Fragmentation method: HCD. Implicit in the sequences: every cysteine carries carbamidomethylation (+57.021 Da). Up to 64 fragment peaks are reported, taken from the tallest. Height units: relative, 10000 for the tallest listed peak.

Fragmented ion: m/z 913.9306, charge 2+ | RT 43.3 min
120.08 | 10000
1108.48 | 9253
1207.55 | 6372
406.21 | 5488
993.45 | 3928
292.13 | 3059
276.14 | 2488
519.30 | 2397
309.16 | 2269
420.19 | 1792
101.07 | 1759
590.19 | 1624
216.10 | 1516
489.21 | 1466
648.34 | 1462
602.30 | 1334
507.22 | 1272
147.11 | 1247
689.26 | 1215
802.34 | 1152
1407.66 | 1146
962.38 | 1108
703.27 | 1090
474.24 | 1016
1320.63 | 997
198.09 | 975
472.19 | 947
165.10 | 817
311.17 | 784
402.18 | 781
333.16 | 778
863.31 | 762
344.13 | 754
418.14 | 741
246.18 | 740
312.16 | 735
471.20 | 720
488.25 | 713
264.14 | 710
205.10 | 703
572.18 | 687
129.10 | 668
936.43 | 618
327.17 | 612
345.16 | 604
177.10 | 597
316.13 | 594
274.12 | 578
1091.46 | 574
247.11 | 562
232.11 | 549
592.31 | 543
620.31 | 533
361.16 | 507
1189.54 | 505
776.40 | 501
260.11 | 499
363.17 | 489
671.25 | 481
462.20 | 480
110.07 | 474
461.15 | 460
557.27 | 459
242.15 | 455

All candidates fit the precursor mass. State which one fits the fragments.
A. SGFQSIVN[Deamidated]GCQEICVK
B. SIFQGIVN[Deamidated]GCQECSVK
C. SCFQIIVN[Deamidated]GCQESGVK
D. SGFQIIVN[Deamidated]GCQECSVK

It is A, SGFQSIVN[Deamidated]GCQEICVK. Matched b and y ions stand at 16 for A, 2 for B, 2 for C and 5 for D.

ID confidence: secure
Marked peaks: 120.08 [imm(F)]; 1108.48 [y9]; 1207.55 [y10]; 406.21 [y3]; 993.45 [y8]; 292.13 [b3]; 276.14 [internal FQ]; 519.30 [y4]; 420.19 [b4]; 101.07 [imm(Q)]; 216.10 [internal QS]; 489.21 [b5-H2O]; 648.34 [y5]; 602.30 [b6-H2O]; 507.22 [b5]; 147.11 [y1]; 1407.66 [y12]; 1320.63 [y11]; 198.09 [internal QS-H2O]; 402.18 [b4-H2O]; 333.16 [internal GFQ]; 418.14 [internal CQE]; 246.18 [y2]; 264.14 [a3]; 205.10 [internal GF]; 129.10 [y1-H2O]; 936.43 [y7]; 345.16 [internal FQS-H2O]; 177.10 [internal GF-CO]; 274.12 [b3-H2O]; 1091.46 [y9-NH3]; 232.11 [internal CV-CO]; 592.31 [a6]; 620.31 [b6]; 1189.54 [y10-H2O]; 776.40 [y6]; 260.11 [internal CV]; 363.17 [internal FQS]; 461.15 [internal N[Deamidated]GCQ]